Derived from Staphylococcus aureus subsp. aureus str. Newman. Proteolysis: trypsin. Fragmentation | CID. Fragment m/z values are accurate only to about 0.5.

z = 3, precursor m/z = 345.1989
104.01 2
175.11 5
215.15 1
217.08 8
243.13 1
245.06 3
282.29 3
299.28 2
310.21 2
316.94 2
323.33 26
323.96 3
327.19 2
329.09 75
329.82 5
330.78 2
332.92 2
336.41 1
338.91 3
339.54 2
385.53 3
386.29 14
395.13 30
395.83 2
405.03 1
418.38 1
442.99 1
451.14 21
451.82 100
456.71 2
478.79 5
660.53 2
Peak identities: 282.29: y2 +PR[Label:13C(6)15N(4)]; 395.13: y6²⁺; 451.82: y7²⁺ +I; 245.06: b2 +MI; 386.29: y6-H2O²⁺; 217.08: a2
Proposed peptides: {"MIEIEK[Label:13C(6)15N(2)]PR[Label:13C(6)15N(4)]": "fairly high, 95%"}
Elemental formula: C32[13C]12H78N6[15N]6O13S | Theoretical neutral mass: 1032.5757 Da | Intensity explained: 47% | Bond coverage: 3 of 7 | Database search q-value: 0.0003 | Taxon: Staphylococcus aureus | Precursor neutral mass: 1032.575 Da | Order taken from the database: E3-K6, P7-R8